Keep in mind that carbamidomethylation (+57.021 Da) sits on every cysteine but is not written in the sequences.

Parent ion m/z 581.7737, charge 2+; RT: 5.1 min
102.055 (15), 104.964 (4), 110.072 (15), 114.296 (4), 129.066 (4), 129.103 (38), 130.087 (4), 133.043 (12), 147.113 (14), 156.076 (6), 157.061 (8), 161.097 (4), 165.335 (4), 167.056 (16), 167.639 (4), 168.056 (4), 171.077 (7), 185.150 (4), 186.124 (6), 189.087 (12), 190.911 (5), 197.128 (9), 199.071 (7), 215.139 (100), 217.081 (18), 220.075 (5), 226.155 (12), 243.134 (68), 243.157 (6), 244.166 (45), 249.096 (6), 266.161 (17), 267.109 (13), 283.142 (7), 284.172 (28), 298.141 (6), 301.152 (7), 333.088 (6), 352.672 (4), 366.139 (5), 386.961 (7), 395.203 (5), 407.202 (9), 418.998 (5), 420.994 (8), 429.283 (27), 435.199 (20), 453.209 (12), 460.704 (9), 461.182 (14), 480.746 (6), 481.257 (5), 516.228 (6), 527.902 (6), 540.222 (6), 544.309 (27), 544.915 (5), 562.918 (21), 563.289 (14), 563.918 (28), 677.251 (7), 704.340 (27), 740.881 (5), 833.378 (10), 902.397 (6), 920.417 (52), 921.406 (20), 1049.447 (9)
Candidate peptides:
#1 LESECN[+0.9840]GKPK (firm, 99%)
Mods: deamidation on N6 | Elemental formula: C47H79N13O19S | Calculated monoisotopic mass: 1161.5336 Da | Mass error: -0.6 ppm | Bond coverage: 8 of 9 | Neutral mass: 1161.533 Da
Identified fragments:
* 147.113 = y_1
* 244.166 = y_2
* 429.283 = y_4
* 544.309 = y_5
* 704.340 = y_6
* 352.672 = y_6(2+)
* 833.378 = y_7
* 920.417 = y_8
* 460.704 = y_8(2+)
* 1049.447 = y_9
* 243.134 = b_2
* 129.103 = y_1-18
* 130.087 = y_1-17
* 226.155 = y_2-18
* 902.397 = y_8-18
* 516.228 = y_9-18(2+)
* 215.139 = a_2
* 186.124 = internal GK
* 189.087 = internal ES-28
* 199.071 = internal ES-18
* 217.081 = internal ES
* 301.152 = internal N[+0.9840]GK
* 333.088 = internal CN[+0.9840]G
* 461.182 = internal CN[+0.9840]GK
* 102.055 = imm E
* 133.043 = imm C(cam)

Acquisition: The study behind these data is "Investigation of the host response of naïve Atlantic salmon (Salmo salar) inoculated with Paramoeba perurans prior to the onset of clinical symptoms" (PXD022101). Sample from Salmo salar. The sample: material: blood serum. Protease used: trypsin. Instrument: Q Exactive; fragmentation: HCD.